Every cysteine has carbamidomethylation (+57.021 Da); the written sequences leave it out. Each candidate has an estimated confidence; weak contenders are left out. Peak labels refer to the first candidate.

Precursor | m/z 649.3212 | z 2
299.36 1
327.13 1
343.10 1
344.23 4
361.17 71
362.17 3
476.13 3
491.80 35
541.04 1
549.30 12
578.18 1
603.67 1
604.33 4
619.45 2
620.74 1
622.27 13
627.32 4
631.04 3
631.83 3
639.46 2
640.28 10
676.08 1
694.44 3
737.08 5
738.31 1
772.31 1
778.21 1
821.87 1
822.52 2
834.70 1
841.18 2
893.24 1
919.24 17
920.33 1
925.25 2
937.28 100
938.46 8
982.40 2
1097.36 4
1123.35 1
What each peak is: y8 or b8 (937.28), y3 or b3 (361.17), b8-H2O (919.24), parent-H2O²⁺ (640.28), b5 (604.33), y6 (694.44)
Candidates, best first:
* M(+15.99)NVENHPVVSR 65%
Neutral mass: 1296.628 Da

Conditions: The proteins were cleaved with trypsin. MS2 spectra: CID, acquired on LTQ Orbitrap. Fragment masses are of low resolution, good to about 0.5 m/z.